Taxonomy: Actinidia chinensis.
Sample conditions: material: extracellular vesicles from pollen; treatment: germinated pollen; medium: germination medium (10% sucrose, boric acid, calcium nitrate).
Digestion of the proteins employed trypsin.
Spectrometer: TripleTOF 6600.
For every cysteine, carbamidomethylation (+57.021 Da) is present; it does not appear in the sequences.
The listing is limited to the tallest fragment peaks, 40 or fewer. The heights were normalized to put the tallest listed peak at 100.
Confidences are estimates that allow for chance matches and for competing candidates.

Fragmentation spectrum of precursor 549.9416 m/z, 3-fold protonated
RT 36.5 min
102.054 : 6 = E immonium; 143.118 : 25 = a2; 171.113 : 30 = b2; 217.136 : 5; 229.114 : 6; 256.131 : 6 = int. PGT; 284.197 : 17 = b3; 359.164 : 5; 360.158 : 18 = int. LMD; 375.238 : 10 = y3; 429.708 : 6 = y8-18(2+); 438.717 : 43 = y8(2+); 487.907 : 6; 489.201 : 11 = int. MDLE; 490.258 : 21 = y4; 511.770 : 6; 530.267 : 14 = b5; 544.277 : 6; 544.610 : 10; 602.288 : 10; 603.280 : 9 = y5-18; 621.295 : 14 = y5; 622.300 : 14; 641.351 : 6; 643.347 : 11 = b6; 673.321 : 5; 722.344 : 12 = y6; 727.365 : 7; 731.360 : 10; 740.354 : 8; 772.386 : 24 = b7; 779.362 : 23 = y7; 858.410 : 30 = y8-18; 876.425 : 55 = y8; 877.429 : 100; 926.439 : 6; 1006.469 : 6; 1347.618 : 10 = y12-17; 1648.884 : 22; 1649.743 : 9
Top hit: AVLMDLEPGTMDSIR (0.50); or AVLMDLEPGTMDSLR (0.50)
I/L variants: identical fragment masses.